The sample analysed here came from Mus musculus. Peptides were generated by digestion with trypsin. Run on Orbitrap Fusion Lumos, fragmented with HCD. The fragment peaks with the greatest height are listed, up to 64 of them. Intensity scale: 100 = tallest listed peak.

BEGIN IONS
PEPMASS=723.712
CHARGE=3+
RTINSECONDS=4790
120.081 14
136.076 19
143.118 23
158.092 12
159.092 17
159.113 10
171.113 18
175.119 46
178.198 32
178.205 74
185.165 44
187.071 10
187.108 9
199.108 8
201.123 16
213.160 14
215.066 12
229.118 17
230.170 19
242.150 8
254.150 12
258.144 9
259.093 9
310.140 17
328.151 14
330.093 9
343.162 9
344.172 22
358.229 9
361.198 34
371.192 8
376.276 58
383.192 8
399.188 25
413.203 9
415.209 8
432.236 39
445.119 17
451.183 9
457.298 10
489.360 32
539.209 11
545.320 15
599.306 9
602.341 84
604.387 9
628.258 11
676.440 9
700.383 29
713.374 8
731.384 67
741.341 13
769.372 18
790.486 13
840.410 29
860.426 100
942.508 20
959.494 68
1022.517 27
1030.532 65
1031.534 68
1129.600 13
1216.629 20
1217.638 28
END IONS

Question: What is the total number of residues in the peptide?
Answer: The peptide has 20 residues.

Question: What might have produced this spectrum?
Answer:
1) VIDNPTEALSVAVEEGLAWR: 99%

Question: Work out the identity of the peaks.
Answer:
m/z 175.119: y1
m/z 361.198: y2
m/z 432.236: y3
m/z 545.320: y4
m/z 602.341: y5
m/z 731.384: y6
m/z 860.426: y7
m/z 959.494: y8
m/z 1030.532: y9
m/z 1129.600: y10
m/z 1216.629: y11
m/z 213.160: b2
m/z 769.372: b7
m/z 840.410: b8
m/z 158.092: y1-NH3
m/z 344.172: y2-NH3
m/z 415.209: y3-NH3
m/z 713.374: y6-H2O
m/z 1022.517: b10-H2O
m/z 185.165: a2
m/z 143.118: int VA-CO
m/z 159.113: int SV-CO
m/z 171.113: int VA
m/z 187.071: int EG
m/z 187.108: int SV
m/z 199.108: int PT
m/z 201.123: int LS
m/z 229.118: int ID
m/z 242.150: int GLA
m/z 258.144: int SVA
m/z 259.093: int EE
m/z 310.140: int PTE-H2O
m/z 328.151: int PTE
m/z 343.162: int IDN
m/z 371.192: int EGLA
m/z 399.188: int PTEA
m/z 599.306: int PTEALS
m/z 159.092: Imm-W
m/z 1031.534: y9 iso1
m/z 1217.638: y11 iso1